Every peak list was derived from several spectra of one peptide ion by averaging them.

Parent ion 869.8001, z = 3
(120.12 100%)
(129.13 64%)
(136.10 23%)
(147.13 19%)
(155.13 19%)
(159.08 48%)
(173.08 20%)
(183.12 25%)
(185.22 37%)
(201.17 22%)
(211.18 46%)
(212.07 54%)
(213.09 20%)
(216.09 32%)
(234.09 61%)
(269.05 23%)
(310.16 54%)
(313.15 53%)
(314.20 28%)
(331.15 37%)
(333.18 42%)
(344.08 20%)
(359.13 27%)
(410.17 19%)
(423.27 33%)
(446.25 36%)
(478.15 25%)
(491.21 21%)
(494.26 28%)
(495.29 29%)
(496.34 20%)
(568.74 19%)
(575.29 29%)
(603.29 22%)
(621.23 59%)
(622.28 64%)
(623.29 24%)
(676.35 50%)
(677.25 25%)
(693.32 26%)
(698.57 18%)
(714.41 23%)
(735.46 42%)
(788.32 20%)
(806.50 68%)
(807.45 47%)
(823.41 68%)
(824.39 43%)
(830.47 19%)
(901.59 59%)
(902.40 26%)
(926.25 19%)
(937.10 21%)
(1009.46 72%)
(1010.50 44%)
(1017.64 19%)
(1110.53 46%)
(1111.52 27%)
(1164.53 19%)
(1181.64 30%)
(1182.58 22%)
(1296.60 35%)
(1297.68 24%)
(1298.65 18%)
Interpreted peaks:
120.12,Imm-F
129.13,y1-H2O
147.13,y1
159.08,Imm-W
234.09,y2
313.15,b3
333.18,y3
410.17,b4
446.25,y4
495.29,a5
575.29,y5
622.28,b6
623.29,b6+i
676.35,y6
677.25,y6+i
735.46,b7
806.50,b8
823.41,y7
901.59,y16²⁺
937.10,y17²⁺
1009.46,y8
1010.50,y8+i
1017.64,b11
1110.53,y9
1111.52,y9+i
1164.53,y10-NH3 or b12
1181.64,y10
1182.58,y10+i
1296.60,y11
1297.68,y11+i
Candidate sequences:
- PSKPLVLAPGGFFDATWFTELVSK [99%]
Calculated monoisotopic mass: 2606.3785 Da | Cleavages seen: 17 of 23 | Order taken from the database: P1-K3, L5-V6, P9-G11

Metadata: Material from Zea mays was analysed. Note that fragmentation was by HCD. Low-resolution MS/MS; allow 0.5 m/z on fragment masses.